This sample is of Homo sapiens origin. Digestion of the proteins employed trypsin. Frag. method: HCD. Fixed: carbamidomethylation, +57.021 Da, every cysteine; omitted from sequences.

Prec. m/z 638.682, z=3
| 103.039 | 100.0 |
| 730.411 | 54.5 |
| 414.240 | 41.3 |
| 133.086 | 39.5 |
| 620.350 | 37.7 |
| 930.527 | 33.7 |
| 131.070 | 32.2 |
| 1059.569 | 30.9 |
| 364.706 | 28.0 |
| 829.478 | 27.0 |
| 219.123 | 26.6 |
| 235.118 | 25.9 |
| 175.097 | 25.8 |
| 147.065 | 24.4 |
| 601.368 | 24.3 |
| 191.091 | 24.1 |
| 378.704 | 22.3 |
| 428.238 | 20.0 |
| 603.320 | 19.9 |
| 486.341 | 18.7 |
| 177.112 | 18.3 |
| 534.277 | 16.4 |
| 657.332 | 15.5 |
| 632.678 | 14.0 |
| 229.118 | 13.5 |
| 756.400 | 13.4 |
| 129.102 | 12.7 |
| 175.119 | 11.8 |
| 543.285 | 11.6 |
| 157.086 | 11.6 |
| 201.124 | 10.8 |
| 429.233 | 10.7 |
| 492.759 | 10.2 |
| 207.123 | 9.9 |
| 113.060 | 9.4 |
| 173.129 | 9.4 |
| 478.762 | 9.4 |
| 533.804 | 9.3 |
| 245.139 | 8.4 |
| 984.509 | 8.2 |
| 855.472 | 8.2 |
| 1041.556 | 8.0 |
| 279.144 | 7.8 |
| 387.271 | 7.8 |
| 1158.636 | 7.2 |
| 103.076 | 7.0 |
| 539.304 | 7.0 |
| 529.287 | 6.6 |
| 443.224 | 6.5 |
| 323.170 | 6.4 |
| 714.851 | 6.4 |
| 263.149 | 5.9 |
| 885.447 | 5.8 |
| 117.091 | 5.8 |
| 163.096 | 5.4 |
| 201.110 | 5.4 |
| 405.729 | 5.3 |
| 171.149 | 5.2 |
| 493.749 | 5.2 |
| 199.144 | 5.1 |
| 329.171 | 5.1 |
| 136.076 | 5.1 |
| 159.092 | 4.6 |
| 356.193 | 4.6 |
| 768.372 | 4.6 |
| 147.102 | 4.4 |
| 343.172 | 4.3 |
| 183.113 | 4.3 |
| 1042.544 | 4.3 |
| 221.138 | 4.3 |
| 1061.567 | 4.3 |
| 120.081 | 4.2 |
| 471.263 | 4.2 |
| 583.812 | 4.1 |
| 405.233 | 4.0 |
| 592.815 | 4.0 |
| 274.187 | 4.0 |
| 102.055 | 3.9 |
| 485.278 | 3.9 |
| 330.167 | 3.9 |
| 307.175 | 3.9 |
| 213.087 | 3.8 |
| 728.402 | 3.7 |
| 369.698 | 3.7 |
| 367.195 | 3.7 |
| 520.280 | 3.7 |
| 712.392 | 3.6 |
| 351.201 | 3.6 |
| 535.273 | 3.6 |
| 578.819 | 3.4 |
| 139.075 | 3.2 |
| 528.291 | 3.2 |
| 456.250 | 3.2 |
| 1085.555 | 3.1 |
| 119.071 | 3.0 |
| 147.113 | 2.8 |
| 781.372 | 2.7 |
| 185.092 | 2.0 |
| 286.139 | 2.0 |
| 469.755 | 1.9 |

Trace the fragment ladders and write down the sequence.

The uncharged mass of the precursor at m/z 638.682 (3+) is 1913.024 Da.

Here is the y series, read from the C-terminus and starting from water plus a proton (19.018):
y1 175.119: +156.101 = R
y2 274.187: +99.068 = V
y3 387.271: +113.084 = L/I
y4 486.341: +99.070 = V
y5 601.368: +115.027 = D
y6 730.411: +129.043 = E
y7 829.478: +99.067 = V
y8 930.527: +101.049 = T
y9 1059.569: +129.042 = E
y10 1158.636: +99.067 = V
Remainder from the last y ion to MH+: 755.40 = residues not identified by this step

b fragments, read from the N-terminus, starting with one proton (1.007):
b? 343.172: +342.165 = a gap that could be R + W
b? 471.263: +128.091 = K
b? 528.291: +57.028 = G
b? 657.332: +129.041 = E
b? 756.400: +99.068 = V
b? 855.472: +99.072 = V
b? 984.509: +129.037 = E
b? 1085.555: +101.046 = T

Combined: [342.165]KGEVVETVEDVLVR. These steps give only the mass of each gap. Any L could be I.

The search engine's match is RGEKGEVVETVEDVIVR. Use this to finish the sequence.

The gap of 342.165 is RGE, calculated 342.165.
Whole peptide: calculated 1913.022 Da, measured 1913.024.

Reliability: almost certain, 99%
Fragment ions:
E immonium: 102.055
y1: 175.119
y2: 274.187
int(GEV): 286.139
b6++: 329.171
int(VET): 330.167
b3: 343.172
b7-H2O++: 369.698
b7++: 378.704
y3: 387.271
b8++: 428.238
int(VVET): 429.233
b4: 471.263
y4: 486.341
b9++: 492.759
b5: 528.291
b10-H2O++: 534.277
b10++: 543.285
b11-H2O++: 583.812
b11++: 592.815
y5: 601.368
y11-H2O++: 620.350
prec-H2O+++: 632.678
b6: 657.332
y6-H2O: 712.392
b13++: 714.851
a7: 728.402
y6: 730.411
b7: 756.400
y7: 829.478
b8: 855.472
y8: 930.527
b9: 984.509
y9-H2O: 1041.556
y9-NH3: 1042.544
y9: 1059.569
b10: 1085.555
y10: 1158.636